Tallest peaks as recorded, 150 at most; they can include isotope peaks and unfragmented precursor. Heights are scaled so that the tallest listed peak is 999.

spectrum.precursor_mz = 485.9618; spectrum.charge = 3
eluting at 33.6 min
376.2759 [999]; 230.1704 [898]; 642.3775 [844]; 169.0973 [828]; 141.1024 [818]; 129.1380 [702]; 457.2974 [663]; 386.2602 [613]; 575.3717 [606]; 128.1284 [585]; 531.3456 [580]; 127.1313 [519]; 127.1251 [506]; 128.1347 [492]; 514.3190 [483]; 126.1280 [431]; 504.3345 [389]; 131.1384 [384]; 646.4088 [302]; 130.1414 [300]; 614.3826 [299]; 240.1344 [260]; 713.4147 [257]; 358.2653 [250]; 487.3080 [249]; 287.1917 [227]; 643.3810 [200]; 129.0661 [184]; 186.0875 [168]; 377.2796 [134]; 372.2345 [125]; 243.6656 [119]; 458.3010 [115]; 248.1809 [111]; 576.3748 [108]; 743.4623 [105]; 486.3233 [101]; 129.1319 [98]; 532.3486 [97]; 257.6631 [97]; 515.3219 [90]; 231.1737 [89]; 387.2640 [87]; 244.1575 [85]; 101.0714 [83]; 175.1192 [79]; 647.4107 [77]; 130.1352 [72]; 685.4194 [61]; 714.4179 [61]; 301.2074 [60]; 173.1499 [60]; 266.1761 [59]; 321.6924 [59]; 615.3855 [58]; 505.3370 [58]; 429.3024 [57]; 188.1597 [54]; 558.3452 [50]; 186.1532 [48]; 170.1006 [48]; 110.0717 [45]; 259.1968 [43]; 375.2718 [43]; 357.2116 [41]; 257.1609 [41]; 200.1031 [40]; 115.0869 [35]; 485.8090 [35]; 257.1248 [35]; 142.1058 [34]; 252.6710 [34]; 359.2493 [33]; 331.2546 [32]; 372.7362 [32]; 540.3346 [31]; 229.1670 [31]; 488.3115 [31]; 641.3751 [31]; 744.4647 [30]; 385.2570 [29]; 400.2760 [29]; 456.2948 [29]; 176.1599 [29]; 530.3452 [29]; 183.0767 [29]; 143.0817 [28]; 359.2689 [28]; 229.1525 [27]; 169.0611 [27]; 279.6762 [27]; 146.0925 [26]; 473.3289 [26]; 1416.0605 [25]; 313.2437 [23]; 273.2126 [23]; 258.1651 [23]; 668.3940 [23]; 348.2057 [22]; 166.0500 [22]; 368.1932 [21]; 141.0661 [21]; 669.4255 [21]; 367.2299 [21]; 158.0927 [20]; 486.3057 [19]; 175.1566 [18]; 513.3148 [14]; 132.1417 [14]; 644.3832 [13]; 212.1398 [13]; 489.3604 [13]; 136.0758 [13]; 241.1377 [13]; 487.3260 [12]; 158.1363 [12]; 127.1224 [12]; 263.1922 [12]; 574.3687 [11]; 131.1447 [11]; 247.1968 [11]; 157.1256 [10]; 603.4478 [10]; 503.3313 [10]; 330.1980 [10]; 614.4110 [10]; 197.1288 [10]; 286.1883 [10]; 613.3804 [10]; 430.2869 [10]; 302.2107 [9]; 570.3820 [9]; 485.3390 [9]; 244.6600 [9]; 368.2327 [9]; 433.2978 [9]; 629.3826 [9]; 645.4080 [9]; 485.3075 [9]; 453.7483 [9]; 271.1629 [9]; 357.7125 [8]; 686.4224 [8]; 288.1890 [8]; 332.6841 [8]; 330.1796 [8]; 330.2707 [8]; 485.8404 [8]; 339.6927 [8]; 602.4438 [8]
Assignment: [TMT6plex]-GVAGQAPAAQK[TMT6plex] 99%
Formula: C58[13C]8H112N16[15N]2O18
Calculated monoisotopic mass: 1454.8611 Da
Explained intensity: 84%
Bond coverage: 10 of 10
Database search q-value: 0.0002
Order taken from the database: none
Ion assignments: 376.28 [y1], 230.17 [intact tag], 642.38 [b5], 169.10 [internal AP], 141.10 [internal AP-CO], 129.14 [reporter ion], 457.30 [b3], 386.26 [b2], 575.37 [y3], 128.13 [reporter ion], 127.13 [reporter ion], 127.13 [reporter ion], 128.13 [reporter ion], 514.32 [b4], 126.13 [reporter ion], 504.33 [y2], 131.14 [reporter ion], 646.41 [y4], 130.14 [reporter ion], 614.38 [a5], 240.13 [internal APA], 713.41 [b6], 358.27 [a2], 287.19 [b1], 643.38 [b5 isotope], 129.07 [internal AG], 186.09 [internal GQ], 377.28 [y1 isotope], 372.23 [y5++], 458.30 [b3 isotope], 576.37 [y3 isotope], 743.46 [y5], 486.32 [y2-H2O], 129.13 [reporter ion], 515.32 [b4 isotope], 231.17 [intact tag isotope], 387.26 [b2 isotope], 244.16 [y2-NH3++], 101.07 [Q immonium], 647.41 [y4 isotope], 130.14 [reporter ion], 685.42 [a6], 714.42 [b6 isotope], 615.39 [a5 isotope], 505.34 [y2 isotope], 429.30 [a3], 558.35 [y3-NH3], 170.10 [internal AP isotope], 259.20 [a1], 200.10 [internal QA], 115.09 [internal AA-CO], 257.12 [internal AGQ], 142.11 [internal AP-CO isotope], 252.67 [y2++], 359.25 [y1-NH3], 372.74 [y5++ isotope], 744.46 [y5 isotope], 143.08 [internal AA], 359.27 [a2 isotope], 279.68 [y3-NH3++], 368.19 [internal QAPA], 158.09 [internal GQ-CO], 132.14 [reporter ion isotope], 644.38 [b5 2nd isotope], 241.14 [internal APA isotope], 487.33 [y2-H2O isotope], 127.12 [reporter ion], 131.14 [reporter ion], 244.66 [y2-NH3++ isotope], 629.38 [y4-NH3], 686.42 [a6 isotope], 288.19 [y3++]

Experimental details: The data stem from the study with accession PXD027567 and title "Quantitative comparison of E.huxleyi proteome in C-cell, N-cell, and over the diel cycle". Taxonomy: Emiliania huxleyi. Digestion of the proteins employed trypsin. Instrument: Q Exactive HF (fragmentation by HCD).